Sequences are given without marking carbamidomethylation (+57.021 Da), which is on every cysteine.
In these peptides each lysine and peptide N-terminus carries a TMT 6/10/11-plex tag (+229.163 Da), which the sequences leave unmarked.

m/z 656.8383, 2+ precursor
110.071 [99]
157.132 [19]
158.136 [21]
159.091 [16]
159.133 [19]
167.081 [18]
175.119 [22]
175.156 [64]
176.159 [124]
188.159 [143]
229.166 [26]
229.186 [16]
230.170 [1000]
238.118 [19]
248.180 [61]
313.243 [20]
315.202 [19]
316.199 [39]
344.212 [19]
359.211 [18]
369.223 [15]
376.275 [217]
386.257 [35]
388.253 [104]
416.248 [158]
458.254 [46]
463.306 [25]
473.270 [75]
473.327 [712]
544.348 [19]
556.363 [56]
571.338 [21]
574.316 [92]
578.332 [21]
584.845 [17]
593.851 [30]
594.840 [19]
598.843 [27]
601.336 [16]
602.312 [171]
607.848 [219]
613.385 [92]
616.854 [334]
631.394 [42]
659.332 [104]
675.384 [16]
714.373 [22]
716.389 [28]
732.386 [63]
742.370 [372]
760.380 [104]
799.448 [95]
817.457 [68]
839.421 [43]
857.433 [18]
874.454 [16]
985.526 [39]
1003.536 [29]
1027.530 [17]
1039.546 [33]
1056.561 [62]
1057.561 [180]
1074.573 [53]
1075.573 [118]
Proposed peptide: WGEGT[Phospho]PK, confident
Elemental formula: C51[13C]8H92N11[15N]2O18P
Backbone bonds with an ion: 6 of 6
From protein: Fibronectin type-III domain-containing protein 3A (FNDC3A, Q9Y2H6)
Residues: 971-977
Precursor neutral mass: 1311.662 Da
Stretches of unproven order: none
Peak identities:
| m/z | ion |
|---|---|
| 159.091 | imm W |
| 230.170 | cleaved tag |
| 376.275 | y1+ |
| 388.253 | a1+ |
| 416.248 | b1+ |
| 473.270 | b2+ |
| 473.327 | y2+ |
| 556.363 | y3-H3PO4+ |
| 574.316 | a3+ |
| 602.312 | b3+ |
| 607.848 | precursor-H3PO4++ |
| 613.385 | y4-H3PO4+ |
| 659.332 | b4+ |
| 742.370 | b5-H3PO4+ |
| 799.448 | y6-H3PO4+ |
| 839.421 | b6-H3PO4+ |

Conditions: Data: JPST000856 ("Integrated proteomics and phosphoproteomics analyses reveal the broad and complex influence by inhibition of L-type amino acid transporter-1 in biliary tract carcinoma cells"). Organism(s): Homo sapiens. The sample: strain: KKU-100; material: biliary tract cancer cells; extract: IMAC phosphopeptide enrichment. The peptides result from digestion with trypsin. The spectra were recorded on Q Exactive.